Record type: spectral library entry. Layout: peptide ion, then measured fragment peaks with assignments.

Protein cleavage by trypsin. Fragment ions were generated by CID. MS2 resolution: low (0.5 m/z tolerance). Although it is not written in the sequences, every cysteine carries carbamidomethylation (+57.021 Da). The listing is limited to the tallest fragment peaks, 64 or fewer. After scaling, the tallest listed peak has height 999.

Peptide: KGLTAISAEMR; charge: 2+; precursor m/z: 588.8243
175.15 15
226.08 11
281.25 19
289.02 27
299.23 21 <b3>
306.27 152 <y2>
329.20 15
332.01 24
343.15 11
360.67 10
381.59 108
382.40 23
396.14 17
397.15 10
400.18 16
414.14 22
425.97 11
428.54 10
435.45 23 <y3>
453.47 24 <b5-H2O>
471.44 21 <b5>
495.92 11
543.06 11
548.77 11
566.32 13
567.44 30 <b6-NH3>
570.42 78
571.30 119
573.72 20
576.48 15
579.65 999 <p-H2O²⁺>
580.51 43
581.15 12
593.17 14
605.62 42
606.48 19
706.50 90 <y6>
743.61 12
761.54 18
762.56 14
777.51 76 <y7>
778.58 12 <y7 13C>
827.29 12
850.48 23
853.45 33
871.55 178 <b9>
872.63 16 <b9 13C>
878.58 91 <y8>
901.61 15
919.67 15
990.81 10
991.78 19
1048.56 117 <y10>
1049.51 10 <y10 13C>
Estimated probability: 99%

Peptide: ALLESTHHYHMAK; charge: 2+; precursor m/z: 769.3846
269.33 70
349.35 116
420.21 74
468.58 89
486.36 112 <y4 or a5>
489.35 60
513.57 101
541.27 64
556.48 74 <y9²⁺>
581.55 104
595.27 445 <b10²⁺>
595.98 166
612.02 151
613.75 124
622.90 97
623.56 70
631.12 103
639.17 63
646.86 225
649.29 215 <y5>
660.91 881 <b11²⁺>
668.33 76 <y11-H2O²⁺>
669.01 96
677.63 118
682.62 72
687.39 78
696.41 999 <b12²⁺>
697.13 250
704.41 96
705.61 410
706.89 59
716.61 74
723.30 87
724.62 80
733.50 132
734.35 115
735.77 123
738.71 150
741.84 80
742.68 65
750.61 234
751.54 936
752.52 283
786.33 226 <y6>
787.37 105 <y6 13C>
889.60 224 <b8>
890.54 103 <b8 13C>
905.56 65
906.63 80
923.43 280 <y7>
1006.52 102
1024.47 208 <y8>
1052.57 360 <b9>
1053.59 98 <b9 13C>
1076.56 142
1093.15 67
1093.91 65
1111.46 161 <y9>
1112.58 66 <y9 13C>
1189.61 277 <b10>
1190.81 67
1240.57 117 <y10>
1320.56 200 <b11>
1321.58 71 <b11 13C>
Estimated probability: 99%

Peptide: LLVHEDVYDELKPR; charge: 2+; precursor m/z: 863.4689
272.06 171 <y2>
400.32 119 <y3>
447.39 125
479.52 168
513.58 197 <y4>
561.34 149
568.23 220 <y9²⁺>
580.47 178
587.44 256
592.62 177 <b5>
614.86 204
632.47 399 <y10²⁺>
635.25 149
642.62 452 <y5>
646.49 167
652.49 153
675.59 156
677.10 183
701.10 697 <y11²⁺>
707.23 298 <b6>
708.39 205
745.44 349
750.49 999 <y12²⁺>
751.17 120
755.49 141
757.63 215 <y6>
777.16 119
781.78 121
785.05 182
790.88 203
795.74 176
798.14 464
799.19 322
806.32 461 <b7>
808.49 153
831.45 265
834.38 124
835.88 181
843.90 148
844.58 362
845.47 449
846.43 452
853.48 141
920.39 370 <y7>
921.62 186
1019.32 200
1020.02 326
1035.65 196
1039.69 165
1075.74 130
1084.74 295 <b9>
1092.90 156
1134.70 280 <y9>
1181.31 199
1211.18 131
1213.14 198
1227.71 184
1228.69 118
1262.95 170
1263.69 569 <y10>
1264.86 159 <y10 13C>
1326.44 155
1400.79 372 <y11>
1454.59 185
Estimated probability: 99%

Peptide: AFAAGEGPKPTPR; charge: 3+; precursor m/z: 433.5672
170.98 21
175.09 40 <y1>
191.07 50 <a2>
218.93 77 <b2>
228.22 43
289.99 41 <b3>
294.16 20
300.38 17
312.25 84
313.19 69
338.32 16
339.41 16
348.28 106 <y6²⁺>
368.58 16
376.69 341 <y7²⁺>
377.31 72
394.10 24
397.50 16
403.63 28
406.42 24
410.09 28
411.33 95
412.59 58
413.33 37
414.73 35
415.61 59
416.43 19
418.78 54
420.91 58
422.64 45
424.51 337
425.41 27
449.85 24
468.86 25
469.90 70
489.38 22
505.36 133 <y10²⁺ or b11-H2O²⁺>
506.08 28
522.56 19
523.66 20
525.33 223
526.52 45
532.08 120 <y11-H2O²⁺ or y11-NH3²⁺>
534.69 17
536.83 20
541.00 999 <y11²⁺>
548.96 46
550.29 27
554.17 17
555.32 23
556.46 18
557.41 24
563.23 31
589.37 34
599.37 39
604.33 32 <b7>
639.47 34
690.98 23
691.59 59
692.49 19
695.64 69
696.81 35
752.47 113 <y7>
753.61 36 <y7 13C>
Estimated probability: 95%

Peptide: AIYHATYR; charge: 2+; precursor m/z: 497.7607
157.10 47
175.06 34
184.94 26
249.14 68
277.07 76
301.15 194
303.07 51
324.43 410 <y5²⁺>
338.04 34
385.15 28
388.42 194
397.45 41
399.48 56
405.96 999 <y6²⁺>
418.65 28
420.15 37
427.38 33
439.29 142 <y3>
440.46 215
441.42 38
456.08 98
457.35 110 <a4>
458.37 54
462.39 88 <y7²⁺>
465.43 81
467.02 32
470.44 55
472.95 28
474.49 61
479.49 199
480.54 117
482.87 51
485.22 180 <b4>
486.31 40 <b4 13C>
488.10 574
488.86 204
489.62 28
510.37 593 <y4>
511.45 79 <y4 13C>
527.60 26
556.45 111 <b5>
595.18 32
601.81 31
614.19 28
629.52 27
647.43 531 <y5>
648.54 79 <y5 13C>
656.93 30
657.55 29 <b6>
672.76 34
679.95 36
681.39 32
698.40 36
699.42 59
700.34 43
715.40 92
716.60 262
717.56 56
751.54 36
810.50 410 <y6>
811.47 118 <y6 13C>
846.53 31
864.05 33
879.64 79
Estimated probability: 99%

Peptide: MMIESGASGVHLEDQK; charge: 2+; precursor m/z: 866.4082
258.12 138 <y2-NH3>
275.28 131 <y2>
390.24 98 <y3>
461.22 63
495.37 60
519.31 97 <y4>
526.34 65
556.46 56
588.34 89
606.43 80
614.29 94 <y5-H2O or y12²⁺>
621.29 57 <a6>
632.48 177 <y5>
639.44 107
654.98 64
658.45 57
671.47 60
675.44 144
678.88 71 <y13²⁺>
693.95 60
701.29 116
720.00 111
735.43 242 <y14²⁺>
751.51 99 <y6-H2O>
769.44 619 <y6>
789.22 76 <b8-H2O>
801.40 70
803.48 61
804.12 74
807.48 75 <b8>
822.46 128
824.91 66
829.21 65
830.27 62
832.72 70
833.51 113
834.29 153
847.40 208
848.03 165
848.69 437
849.53 263
850.28 74
925.52 396 <y8>
945.39 67 <b10-H2O>
953.51 67
963.27 168 <b10>
1012.61 433 <y9>
1020.68 58
1021.58 69
1055.72 62
1083.49 160 <y10>
1099.60 91
1100.51 197 <b11>
1140.68 307 <y11>
1195.47 86 <b12-H2O>
1209.36 65
1213.49 225 <b12>
1227.41 465 <y12>
1228.05 155
1342.61 267 <b13>
1356.43 155 <y13>
1439.60 70 <b14-H2O>
1457.60 999 <b14>
1469.83 85 <y14>
Estimated probability: 99%